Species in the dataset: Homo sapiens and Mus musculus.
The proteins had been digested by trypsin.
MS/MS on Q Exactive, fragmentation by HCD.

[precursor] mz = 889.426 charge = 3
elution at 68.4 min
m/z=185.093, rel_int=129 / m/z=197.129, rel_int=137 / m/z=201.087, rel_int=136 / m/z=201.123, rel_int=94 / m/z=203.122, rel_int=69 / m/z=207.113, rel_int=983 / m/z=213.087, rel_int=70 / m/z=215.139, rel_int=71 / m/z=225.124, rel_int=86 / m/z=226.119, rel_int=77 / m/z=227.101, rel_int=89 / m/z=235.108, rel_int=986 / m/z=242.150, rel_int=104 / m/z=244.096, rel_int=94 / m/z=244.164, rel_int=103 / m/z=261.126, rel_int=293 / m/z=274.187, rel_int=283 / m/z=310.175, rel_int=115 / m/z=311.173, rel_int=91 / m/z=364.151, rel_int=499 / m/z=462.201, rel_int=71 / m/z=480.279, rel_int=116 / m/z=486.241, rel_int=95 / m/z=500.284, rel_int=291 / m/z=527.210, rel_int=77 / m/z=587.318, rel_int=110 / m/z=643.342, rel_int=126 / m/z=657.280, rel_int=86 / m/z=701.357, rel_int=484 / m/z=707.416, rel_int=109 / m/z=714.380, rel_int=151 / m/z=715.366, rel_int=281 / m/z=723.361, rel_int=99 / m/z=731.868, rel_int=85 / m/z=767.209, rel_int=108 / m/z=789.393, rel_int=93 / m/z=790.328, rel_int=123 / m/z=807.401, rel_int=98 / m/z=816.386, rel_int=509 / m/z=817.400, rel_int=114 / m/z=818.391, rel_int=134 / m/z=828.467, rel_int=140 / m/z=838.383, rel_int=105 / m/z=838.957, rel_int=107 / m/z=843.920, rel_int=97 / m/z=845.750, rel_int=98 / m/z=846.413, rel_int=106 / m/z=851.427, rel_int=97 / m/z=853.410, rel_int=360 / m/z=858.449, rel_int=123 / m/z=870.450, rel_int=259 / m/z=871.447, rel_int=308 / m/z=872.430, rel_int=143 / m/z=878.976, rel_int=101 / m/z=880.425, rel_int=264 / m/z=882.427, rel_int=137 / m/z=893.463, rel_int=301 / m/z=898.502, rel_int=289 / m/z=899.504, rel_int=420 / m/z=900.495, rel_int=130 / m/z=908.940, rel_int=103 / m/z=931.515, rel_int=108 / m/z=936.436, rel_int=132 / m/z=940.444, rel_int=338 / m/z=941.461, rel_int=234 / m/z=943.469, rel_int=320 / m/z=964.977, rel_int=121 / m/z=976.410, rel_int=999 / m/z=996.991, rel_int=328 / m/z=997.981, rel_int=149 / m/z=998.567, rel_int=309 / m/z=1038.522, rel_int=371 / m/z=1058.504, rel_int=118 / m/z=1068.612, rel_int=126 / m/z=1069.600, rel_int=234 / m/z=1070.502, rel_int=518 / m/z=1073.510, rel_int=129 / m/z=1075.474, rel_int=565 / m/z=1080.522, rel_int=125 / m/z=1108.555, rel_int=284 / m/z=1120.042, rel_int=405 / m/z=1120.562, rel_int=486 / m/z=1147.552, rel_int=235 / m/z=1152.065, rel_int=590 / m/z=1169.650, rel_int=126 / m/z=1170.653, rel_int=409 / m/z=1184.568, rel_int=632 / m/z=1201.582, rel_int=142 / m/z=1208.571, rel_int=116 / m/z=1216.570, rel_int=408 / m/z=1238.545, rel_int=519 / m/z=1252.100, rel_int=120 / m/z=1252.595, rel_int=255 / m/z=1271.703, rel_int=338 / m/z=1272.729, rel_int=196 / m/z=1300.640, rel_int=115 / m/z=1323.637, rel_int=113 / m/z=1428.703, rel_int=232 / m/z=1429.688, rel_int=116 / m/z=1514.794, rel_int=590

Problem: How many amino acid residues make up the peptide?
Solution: 21 residues in total.

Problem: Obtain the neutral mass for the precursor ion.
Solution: In daltons, 2665.256, from (m/z − 1.00728) × 3.

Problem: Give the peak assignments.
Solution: 274.187 = y2 +VR; 500.284 = y4 +PE; 587.318 = y5 +S; 701.357 = y6 +N; 816.386 = y7 +D; 976.410 = y8 +C(+57.02); 1075.474 = y9 +V; 1238.545 = y10 +Y; 940.444 = y15^2; 996.991 = y16^2 +L; 1152.065 = y18^2 +YF; 1216.570 = y19^2 +E; 1252.100 = y20^2 +A; 235.108 = b2 +YA; 364.151 = b3 +E; 527.210 = b4 +Y; 943.469 = b7 +FLR; 1300.640 = b10 +PM(+15.99)L; 1428.703 = b11 +Q; 1184.568 = y19-CH4SO^2; 207.113 = a2; 486.241 = internal-PM(+15.99)LQ; 1252.595 = y20^2 M+1

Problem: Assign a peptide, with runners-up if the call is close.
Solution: YAEYFLRPM(+15.99)LQYVC(+57.02)DNSPEVR, 90%

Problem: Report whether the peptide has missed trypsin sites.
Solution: None were missed.